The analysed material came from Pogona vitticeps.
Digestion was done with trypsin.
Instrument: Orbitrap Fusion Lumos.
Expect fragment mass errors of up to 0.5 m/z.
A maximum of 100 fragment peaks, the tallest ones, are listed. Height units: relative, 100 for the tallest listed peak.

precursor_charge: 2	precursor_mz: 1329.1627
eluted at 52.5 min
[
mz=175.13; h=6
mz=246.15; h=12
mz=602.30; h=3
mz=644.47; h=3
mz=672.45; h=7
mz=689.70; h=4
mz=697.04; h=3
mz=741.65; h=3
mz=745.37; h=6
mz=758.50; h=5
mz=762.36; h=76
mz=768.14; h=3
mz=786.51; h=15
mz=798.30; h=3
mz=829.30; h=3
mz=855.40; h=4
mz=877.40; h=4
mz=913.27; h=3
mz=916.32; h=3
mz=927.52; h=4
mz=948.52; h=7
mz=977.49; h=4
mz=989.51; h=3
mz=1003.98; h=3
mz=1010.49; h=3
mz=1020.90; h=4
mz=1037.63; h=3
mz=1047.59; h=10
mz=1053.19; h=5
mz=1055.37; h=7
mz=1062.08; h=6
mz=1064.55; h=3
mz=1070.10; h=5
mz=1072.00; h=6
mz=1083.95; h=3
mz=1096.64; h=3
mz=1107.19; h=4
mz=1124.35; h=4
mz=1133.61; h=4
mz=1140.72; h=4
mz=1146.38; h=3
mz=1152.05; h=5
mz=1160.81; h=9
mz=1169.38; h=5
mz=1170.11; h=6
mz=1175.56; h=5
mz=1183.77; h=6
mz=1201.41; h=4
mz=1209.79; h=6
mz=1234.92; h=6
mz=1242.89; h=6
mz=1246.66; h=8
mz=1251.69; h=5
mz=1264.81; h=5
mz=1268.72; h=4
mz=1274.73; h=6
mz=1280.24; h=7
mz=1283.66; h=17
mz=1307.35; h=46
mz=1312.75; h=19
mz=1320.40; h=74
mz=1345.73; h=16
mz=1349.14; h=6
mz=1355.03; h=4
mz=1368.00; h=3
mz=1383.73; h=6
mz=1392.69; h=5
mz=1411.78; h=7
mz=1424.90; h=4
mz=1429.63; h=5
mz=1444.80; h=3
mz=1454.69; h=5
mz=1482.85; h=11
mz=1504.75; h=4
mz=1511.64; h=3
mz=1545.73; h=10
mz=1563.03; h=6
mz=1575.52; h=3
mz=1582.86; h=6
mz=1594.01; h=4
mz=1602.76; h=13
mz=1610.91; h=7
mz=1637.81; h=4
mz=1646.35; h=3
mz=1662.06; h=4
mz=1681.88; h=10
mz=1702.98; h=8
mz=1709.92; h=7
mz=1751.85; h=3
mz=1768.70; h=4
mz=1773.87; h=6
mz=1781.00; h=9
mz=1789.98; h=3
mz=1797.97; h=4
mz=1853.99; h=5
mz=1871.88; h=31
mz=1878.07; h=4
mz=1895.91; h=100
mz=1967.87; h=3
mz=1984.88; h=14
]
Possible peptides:
1) ATFPVRNPATGAEVAQVADC[+57.0215]GVAEAR - firm
PTMs: carbamidomethylation on C20
Intensity explained: 60%
Protein's organism: Pogona vitticeps
Precursor neutral mass: 2656.311 Da
Fragment annotation:
mz,ion
175.13,y(1)
246.15,y(2)
602.30,y(6)
762.36,y(7)
877.40,y(8)
948.52,y(9)
1047.59,y(10)
1175.56,y(11)
1246.66,y(12)
1345.73,y(13)
1545.73,y(15)
1602.76,y(16)
1871.88,y(19)
672.45,b(6)
786.51,b(7)
1183.77,b(12)
1312.75,b(13)
1411.78,b(14)
1482.85,b(15)
1610.91,b(16)
1709.92,b(17)
1781.00,b(18)
1895.91,b(19)
745.37,y(7)-17
1853.99,y(19)-18
1160.81,y(23)-18(2+)
1037.63,b(10)-18
1878.07,b(19)-18
644.47,a(6)
758.50,a(7)
1582.86,a(16)
1681.88,a(17)
1320.40,prec-18(2+)